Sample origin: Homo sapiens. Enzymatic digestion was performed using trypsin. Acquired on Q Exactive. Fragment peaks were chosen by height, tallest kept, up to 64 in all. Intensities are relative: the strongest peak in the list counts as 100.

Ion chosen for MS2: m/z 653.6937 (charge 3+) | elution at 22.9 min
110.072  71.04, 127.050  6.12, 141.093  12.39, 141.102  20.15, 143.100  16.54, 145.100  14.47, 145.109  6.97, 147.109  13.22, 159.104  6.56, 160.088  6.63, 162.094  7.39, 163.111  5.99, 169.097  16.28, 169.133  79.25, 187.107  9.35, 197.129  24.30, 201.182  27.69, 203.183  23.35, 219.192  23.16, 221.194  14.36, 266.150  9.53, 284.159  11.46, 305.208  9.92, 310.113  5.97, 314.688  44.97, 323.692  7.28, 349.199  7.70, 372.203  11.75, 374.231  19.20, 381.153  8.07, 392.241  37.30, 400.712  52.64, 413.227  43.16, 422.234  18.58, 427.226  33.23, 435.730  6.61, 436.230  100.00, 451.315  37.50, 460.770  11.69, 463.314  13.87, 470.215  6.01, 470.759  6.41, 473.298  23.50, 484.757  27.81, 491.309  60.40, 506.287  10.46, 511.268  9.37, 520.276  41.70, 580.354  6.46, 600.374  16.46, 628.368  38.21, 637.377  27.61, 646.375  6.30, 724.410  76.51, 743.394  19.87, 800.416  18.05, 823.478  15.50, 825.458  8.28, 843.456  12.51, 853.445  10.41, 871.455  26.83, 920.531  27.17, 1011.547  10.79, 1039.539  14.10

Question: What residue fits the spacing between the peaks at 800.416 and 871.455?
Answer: A gap of 71.039 fits alanine (A), residue mass 71.037.

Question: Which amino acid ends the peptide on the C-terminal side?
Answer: Lysine, symbol K.

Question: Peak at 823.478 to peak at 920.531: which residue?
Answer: They sit 97.053 apart, and that matches proline (P) (residue mass 97.053).

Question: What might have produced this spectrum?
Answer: [iTRAQ8plex]-SVHN[Deamidated]GAPAPVSGEK[iTRAQ8plex], 0.99

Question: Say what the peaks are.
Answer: 110.072: imm. H, 141.102: internal-AP-28, 169.097: internal-AP, 169.133: internal-PV-28, 187.107: internal-VS, 197.129: internal-PV, 266.150: internal-PAP, 284.159: internal-PVS, 305.208: whole tag, 310.113: internal-HN[Deamidated]G, 314.688: b3^2, 372.203: b4^2, 381.153: internal-HN[Deamidated]GA, 392.241: b1, 400.712: b5^2, 427.226: b6-18^2, 436.230: b6^2, 451.315: y1, 460.770: y6^2, 463.314: a2, 473.298: b2-18, 484.757: b7^2, 491.309: b2, 511.268: b8-18^2, 520.276: b8^2, 580.354: y2, 600.374: a3, 628.368: b3, 637.377: y3, 724.410: y4, 743.394: b4, 800.416: b5, 823.478: y5, 843.456: a6, 853.445: b6-18, 871.455: b6, 920.531: y6, 1011.547: a8, 1039.539: b8

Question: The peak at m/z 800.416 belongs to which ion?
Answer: m/z 800.416 represents b5, namely the first 5 residues (SVHNG), charge 1+.

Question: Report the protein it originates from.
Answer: Collagen alpha-3(VI) chain (COL6A3, P12111), residues 1015 to 1028.

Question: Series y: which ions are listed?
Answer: y1, y2, y3, y4, y5 and y6.